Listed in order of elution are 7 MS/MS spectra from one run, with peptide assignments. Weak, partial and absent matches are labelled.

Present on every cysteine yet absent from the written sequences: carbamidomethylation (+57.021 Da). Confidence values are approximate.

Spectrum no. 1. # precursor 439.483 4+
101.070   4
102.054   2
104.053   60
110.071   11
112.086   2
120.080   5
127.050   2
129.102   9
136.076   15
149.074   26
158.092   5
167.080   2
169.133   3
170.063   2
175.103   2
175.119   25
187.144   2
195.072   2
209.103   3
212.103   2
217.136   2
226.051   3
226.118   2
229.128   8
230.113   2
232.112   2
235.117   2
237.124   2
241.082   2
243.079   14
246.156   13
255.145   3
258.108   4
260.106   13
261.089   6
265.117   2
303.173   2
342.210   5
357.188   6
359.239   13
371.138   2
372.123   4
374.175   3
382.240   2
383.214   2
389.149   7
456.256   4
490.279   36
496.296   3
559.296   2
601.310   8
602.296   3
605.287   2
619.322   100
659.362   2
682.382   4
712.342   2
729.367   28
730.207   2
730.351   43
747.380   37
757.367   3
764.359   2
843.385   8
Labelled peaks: none
Shortlist: unknown

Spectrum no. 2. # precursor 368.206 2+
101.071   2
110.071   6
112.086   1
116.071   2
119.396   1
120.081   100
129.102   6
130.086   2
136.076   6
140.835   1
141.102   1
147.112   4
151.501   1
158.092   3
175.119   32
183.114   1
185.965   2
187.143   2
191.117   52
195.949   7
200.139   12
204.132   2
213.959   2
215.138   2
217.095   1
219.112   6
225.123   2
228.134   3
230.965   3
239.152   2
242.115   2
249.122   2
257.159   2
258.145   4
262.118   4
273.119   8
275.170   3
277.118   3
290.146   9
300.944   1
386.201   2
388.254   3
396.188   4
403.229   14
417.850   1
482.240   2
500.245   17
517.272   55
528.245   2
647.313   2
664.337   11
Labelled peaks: none
Shortlist: unassigned

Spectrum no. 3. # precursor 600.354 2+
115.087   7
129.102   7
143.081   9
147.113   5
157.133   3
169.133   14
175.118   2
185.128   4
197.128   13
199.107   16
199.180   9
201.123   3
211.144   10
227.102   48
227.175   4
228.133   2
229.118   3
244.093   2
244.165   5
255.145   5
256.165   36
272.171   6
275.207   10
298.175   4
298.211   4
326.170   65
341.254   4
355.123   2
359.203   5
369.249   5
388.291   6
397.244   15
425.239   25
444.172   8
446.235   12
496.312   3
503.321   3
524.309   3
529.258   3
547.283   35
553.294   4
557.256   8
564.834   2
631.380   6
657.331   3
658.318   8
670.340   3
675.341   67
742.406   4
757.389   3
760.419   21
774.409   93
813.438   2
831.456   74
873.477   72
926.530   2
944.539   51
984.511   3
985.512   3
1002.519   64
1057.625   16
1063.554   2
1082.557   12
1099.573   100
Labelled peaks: none
Shortlist: unknown
Several fragments fit a peptide of similar m/z: VPEVVQTSSPR/2 at m/z 599.83, with y(1) 175.118, b(2) 197.128, y(2) 272.171, b(3) 326.170, y(3) 359.203, b(4) 425.239, y(4) 446.235, b(5) 524.309, y(5) 547.283, y(6) 675.341, y(7) 774.409, y(8) 873.477, y(9) 1002.519, y(10) 1099.573

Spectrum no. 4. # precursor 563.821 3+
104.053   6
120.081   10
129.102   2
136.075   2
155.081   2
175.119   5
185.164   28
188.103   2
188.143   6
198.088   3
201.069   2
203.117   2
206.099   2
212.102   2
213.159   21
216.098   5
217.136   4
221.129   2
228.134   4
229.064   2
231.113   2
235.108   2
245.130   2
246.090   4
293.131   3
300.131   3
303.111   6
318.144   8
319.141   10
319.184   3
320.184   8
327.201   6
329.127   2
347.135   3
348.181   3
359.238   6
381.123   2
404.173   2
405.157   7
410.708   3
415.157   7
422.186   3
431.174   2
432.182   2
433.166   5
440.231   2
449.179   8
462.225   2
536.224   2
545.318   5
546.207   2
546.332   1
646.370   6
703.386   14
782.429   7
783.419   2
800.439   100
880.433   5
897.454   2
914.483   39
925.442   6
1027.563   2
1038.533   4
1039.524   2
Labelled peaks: none
Shortlist: no confident match

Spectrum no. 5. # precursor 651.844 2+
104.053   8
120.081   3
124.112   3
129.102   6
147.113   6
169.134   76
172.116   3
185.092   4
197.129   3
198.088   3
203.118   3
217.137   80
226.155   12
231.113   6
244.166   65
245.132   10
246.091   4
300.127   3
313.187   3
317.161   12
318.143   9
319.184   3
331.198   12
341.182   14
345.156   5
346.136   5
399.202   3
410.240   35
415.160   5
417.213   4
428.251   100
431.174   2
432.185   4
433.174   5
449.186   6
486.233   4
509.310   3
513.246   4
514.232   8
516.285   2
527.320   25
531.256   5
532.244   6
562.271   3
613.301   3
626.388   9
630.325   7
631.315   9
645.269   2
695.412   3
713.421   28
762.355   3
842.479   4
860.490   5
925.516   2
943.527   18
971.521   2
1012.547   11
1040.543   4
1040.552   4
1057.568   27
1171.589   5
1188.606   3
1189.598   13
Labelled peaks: none
Shortlist: no reliable match

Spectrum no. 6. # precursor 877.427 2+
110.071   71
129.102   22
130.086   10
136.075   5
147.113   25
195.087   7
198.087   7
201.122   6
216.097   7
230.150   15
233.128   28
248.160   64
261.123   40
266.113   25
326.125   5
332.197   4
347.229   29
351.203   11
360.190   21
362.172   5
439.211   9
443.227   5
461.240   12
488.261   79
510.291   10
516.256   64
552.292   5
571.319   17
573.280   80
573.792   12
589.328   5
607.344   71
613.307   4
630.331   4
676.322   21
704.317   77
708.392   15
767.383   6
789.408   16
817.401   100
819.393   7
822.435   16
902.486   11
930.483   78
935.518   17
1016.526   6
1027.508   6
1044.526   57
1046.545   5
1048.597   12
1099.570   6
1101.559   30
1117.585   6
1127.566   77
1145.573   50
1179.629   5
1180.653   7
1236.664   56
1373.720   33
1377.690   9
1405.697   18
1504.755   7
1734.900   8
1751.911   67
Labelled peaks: none
Shortlist: unidentified

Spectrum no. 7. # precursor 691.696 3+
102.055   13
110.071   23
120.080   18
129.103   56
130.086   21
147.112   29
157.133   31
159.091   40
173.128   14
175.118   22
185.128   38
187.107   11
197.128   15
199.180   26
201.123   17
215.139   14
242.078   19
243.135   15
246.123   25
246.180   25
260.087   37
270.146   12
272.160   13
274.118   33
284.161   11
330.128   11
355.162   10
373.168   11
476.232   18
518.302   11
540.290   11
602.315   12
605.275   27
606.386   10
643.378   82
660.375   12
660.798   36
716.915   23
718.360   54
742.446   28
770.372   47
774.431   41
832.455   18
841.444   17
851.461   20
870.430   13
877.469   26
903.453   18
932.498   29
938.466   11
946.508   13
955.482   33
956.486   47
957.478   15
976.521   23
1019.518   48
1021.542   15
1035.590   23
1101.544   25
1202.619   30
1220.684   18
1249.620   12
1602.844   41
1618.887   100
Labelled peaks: none
Shortlist: no reliable match

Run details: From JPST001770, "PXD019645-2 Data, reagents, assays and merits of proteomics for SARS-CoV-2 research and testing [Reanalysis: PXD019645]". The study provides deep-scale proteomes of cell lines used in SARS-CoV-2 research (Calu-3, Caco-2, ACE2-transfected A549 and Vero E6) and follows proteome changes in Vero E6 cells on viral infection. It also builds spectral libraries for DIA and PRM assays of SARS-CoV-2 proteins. Protease: trypsin. Spectrometer: Orbitrap Fusion Lumos.